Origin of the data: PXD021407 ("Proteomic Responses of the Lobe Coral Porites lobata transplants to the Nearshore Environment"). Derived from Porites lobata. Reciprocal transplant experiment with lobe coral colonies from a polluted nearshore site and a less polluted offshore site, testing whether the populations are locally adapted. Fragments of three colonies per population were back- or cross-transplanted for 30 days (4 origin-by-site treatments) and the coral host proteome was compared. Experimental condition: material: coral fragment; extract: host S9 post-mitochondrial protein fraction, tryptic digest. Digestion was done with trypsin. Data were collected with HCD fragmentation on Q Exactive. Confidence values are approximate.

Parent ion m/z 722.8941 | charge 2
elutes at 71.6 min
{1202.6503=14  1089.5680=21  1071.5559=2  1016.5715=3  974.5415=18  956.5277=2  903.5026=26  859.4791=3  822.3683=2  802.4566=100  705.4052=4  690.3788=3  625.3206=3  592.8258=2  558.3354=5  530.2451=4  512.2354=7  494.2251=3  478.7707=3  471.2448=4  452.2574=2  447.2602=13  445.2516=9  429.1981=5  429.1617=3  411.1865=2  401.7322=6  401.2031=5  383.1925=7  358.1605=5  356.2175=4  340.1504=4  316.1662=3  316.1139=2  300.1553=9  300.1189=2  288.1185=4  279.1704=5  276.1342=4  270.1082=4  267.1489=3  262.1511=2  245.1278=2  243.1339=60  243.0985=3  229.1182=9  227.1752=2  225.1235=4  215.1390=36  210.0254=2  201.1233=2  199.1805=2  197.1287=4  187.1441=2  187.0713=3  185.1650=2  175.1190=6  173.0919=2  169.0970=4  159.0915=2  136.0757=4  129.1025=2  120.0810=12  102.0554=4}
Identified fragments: 175.1190: y1 +R, 445.2516: y4 +GNV, 558.3354: y5 +L, 705.4052: y6 +F, 802.4566: y7 +P, 401.7322: y7^2, 903.5026: y8 +T, 452.2574: y8^2, 974.5415: y9 +A, 1089.5680: y10 +D, 1202.6503: y11 +L, 243.1339: b2 +LE, 356.2175: b3 +L, 471.2448: b4 +D, 956.5277: y9-H2O, 478.7707: y9-H2O^2, 1071.5559: y10-H2O, 592.8258: y11-H2O^2, 225.1235: b2-H2O, 625.3206: b6-H2O, 215.1390: a2, 173.0919: internal AT, 187.0713: internal DA, 201.1233: internal LD-CO, 229.1182: internal LD, 245.1278: internal PF, 270.1082: internal DAT-H2O, 288.1185: internal DAT, 300.1553: internal LDA, 340.1504: internal ELD-H2O, 358.1605: internal ELD, 401.2031: internal LDAT, 429.1981: internal ELDA, 102.0554: imm. E, 120.0810: imm. F
Best match: LELDATPFLGNVR
P(correct): 0.99
Modifications: none; Calculated monoisotopic mass: 1443.7722 Da; Precursor error: +1.0 ppm; Share of listed intensity explained: 80%; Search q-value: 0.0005; From protein: Peroxiredoxin-5 (PLOB_00022057, A0ABN8NMZ8); Taxon: Porites lobata; Specificity: one end was not made by the enzyme; Stretches of unproven order: L1-E2, G10-V12